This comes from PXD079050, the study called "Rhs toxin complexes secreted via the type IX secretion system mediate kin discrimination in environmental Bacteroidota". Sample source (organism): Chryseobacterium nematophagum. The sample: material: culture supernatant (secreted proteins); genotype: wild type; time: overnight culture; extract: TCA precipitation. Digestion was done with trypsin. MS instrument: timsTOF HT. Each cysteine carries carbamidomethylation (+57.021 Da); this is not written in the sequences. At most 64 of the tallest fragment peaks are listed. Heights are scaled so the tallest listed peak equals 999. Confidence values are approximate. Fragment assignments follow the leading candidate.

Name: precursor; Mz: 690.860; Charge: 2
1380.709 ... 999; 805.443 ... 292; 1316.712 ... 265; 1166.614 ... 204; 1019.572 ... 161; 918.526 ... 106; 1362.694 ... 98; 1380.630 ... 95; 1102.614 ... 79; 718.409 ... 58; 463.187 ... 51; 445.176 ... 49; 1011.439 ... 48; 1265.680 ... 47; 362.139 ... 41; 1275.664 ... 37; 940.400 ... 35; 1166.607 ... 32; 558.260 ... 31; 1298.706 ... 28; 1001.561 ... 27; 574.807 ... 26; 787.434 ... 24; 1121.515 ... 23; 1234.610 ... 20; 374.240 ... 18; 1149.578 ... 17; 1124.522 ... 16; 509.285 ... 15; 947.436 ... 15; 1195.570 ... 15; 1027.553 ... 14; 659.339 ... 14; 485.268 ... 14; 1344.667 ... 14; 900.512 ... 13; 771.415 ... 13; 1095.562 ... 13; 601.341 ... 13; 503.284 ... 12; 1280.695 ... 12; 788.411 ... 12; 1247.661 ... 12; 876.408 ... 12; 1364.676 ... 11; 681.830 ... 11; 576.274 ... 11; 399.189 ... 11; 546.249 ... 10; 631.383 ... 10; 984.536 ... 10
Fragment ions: 362.139 -> b3 | 374.240 -> y3 | 399.189 -> b4-CH4SO | 445.176 -> b4-H2O | 463.187 -> b4 | 485.268 -> y4-H2O | 503.284 -> y4 | 558.260 -> b5-H2O | 574.807 -> y10-H2O^2+ | 576.274 -> b5 | 631.383 -> y5 | 718.409 -> y6 | 787.434 -> y7-H2O | 788.411 -> y7-NH3 | 805.443 -> y7 | 900.512 -> y8-H2O | 918.526 -> y8 | 1001.561 -> y9-H2O | 1019.572 -> y9 | 1102.614 -> y10-CH4SO | 1121.515 -> b10 | 1149.578 -> y10-NH3 | 1166.607 -> y10 | 1234.610 -> b11 | 1247.661 -> y11-H2O | 1265.680 -> y11 | 1380.709 -> precursor
Ranked matches:
- DVM[+15.9949]TISSKENLK - near certain, 99%
Chemical formula: C57H101N15O22S
Monoisotopic mass: 1379.6966 Da
Explained intensity: 68%
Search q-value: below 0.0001
Precursor neutral mass: 1379.705 Da
Order not shown by the fragments: none